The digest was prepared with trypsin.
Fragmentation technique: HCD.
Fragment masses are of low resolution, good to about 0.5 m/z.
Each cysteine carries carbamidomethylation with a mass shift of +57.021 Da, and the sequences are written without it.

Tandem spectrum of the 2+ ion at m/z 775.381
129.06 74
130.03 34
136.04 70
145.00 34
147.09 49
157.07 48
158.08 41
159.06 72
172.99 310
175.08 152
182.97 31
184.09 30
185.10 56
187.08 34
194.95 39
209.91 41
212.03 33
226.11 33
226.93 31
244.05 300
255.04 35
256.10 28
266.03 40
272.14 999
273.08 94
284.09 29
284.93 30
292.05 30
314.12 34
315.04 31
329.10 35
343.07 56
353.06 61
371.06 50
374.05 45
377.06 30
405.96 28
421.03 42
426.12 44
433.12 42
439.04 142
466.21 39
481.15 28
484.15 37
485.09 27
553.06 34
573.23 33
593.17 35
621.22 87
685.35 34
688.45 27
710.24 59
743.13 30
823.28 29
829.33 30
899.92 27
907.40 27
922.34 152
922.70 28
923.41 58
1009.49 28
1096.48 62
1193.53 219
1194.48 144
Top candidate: [Carbamyl]-EALPSWLHWDPR, fairly high, 85%
Formula: C72H100N20O19 | Calculated monoisotopic mass: 1548.7474 Da | Explained intensity: 54% | Backbone bonds with an ion: 8 of 11 | Neutral mass: 1548.747 Da | Stretches of unproven order: W6-H8, W9-D10
Fragment ions:
m/z 145.00: a(1)
m/z 157.07: y(1)-H2O
m/z 159.06: immonium W
m/z 172.99: b(1)
m/z 175.08: y(1)
m/z 226.11: b(2)-H2O
m/z 244.05: b(2)
m/z 255.04: y(2)-NH3
m/z 272.14: y(2)
m/z 329.10: a(3)
m/z 426.12: a(4)
m/z 573.23: y(4)
m/z 1009.49: y(7)
m/z 1096.48: y(8)
m/z 1193.53: y(9)
m/z 1194.48: y(9) isotope